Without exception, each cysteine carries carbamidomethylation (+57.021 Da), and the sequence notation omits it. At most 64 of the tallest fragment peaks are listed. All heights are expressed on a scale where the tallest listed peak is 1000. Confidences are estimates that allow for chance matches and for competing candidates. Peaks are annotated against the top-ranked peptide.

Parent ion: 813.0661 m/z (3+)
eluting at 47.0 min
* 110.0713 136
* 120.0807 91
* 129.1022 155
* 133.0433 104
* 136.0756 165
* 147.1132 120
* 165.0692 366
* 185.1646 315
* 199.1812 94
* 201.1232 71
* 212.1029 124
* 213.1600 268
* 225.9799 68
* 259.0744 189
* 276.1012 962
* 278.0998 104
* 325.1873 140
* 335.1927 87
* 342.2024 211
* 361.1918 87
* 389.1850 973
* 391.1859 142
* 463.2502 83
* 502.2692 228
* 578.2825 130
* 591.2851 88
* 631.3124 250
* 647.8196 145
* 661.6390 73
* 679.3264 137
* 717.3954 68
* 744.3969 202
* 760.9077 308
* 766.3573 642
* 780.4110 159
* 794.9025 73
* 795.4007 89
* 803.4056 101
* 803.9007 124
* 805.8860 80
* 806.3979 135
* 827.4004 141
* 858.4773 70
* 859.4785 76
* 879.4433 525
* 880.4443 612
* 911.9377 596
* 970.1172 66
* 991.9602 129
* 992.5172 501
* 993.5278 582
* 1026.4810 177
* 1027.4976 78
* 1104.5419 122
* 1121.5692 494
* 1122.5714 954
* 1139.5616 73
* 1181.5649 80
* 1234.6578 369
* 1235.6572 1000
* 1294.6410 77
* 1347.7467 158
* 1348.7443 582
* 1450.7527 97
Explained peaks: y1 = 147.1132; y9 = 1026.4810; y10 = 1139.5616; y13 = 1450.7527; y14++ = 805.8860; y16++ = 911.9377; y17++ = 991.9602; b2 = 213.1600; b3 = 342.2024; b7 = 827.4004; b14++ = 803.4056; y1-H2O = 129.1022; y10-H2O = 1121.5692; y11-H2O = 1234.6578; a2 = 185.1646; H immonium = 110.0713; C(cam) immonium = 133.0433; b14++ 13C = 803.9007
Likeliest peptide: LVELCPDCPTLIGHDDVEVQK (almost certain, 99%)
Formula: C104H169N27O36S2
Calculated mass: 2436.1665 Da
Error: +4.1 ppm
Intensity explained: 24%
Bond coverage: 10 of 20
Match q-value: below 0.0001
Residues the ladder does not order: L1-V2, P6-D7, P9-L11, G13-H14, D15-Q20
Apparently also in the isolation window: M[Oxidation]QLLEIISTDQTSK/2 at m/z 811.92, with b2 = 276.1012; y3 = 335.1927; b3 = 389.1850; y4 = 463.2502; b4 = 502.2692; y5 = 578.2825; b5 = 631.3124; y6 = 679.3264; b6 = 744.3969; y7 = 766.3573; y8 = 879.4433; y12 = 1347.7467

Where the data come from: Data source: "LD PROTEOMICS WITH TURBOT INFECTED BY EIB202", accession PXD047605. Sample: Scophthalmus maximus. Conditions of this sample: material: liver lipid droplets; time: 48 hours post-injection; treatment: PBS injection (control). Proteolytic enzyme: trypsin. For these measurements the instrument was Q Exactive HF and fragmentation was done by HCD.